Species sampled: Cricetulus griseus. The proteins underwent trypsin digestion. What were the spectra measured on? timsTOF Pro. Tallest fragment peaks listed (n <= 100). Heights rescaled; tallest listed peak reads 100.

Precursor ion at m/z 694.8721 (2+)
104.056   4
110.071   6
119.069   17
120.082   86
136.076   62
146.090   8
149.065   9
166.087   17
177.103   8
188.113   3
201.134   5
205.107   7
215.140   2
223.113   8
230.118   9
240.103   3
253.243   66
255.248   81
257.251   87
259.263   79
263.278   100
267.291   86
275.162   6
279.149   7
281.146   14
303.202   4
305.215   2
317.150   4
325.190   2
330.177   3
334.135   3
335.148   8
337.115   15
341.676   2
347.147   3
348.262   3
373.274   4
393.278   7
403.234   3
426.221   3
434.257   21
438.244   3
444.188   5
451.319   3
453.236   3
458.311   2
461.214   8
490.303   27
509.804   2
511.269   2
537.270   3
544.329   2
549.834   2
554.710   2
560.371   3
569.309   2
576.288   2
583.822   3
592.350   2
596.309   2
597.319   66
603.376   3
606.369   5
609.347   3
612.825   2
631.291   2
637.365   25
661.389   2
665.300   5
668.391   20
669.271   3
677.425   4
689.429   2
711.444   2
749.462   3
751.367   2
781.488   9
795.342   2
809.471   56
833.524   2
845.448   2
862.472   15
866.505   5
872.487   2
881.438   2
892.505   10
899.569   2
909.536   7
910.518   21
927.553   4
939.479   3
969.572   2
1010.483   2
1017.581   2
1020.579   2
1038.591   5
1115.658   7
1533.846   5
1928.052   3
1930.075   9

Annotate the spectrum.
imm. F (120.082), imm. Y (136.076), y1 (166.087), tag ion (305.215), b1 (434.257), y4-18 (461.214), b2 (597.319), a3 (668.391), b4 (809.471), b5-18 (892.505), b5 (910.518)

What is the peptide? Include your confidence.
[TMTpro]-EYVLTQQGF
ID confidence: confident, 99%

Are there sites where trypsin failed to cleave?
Missed sites: 0.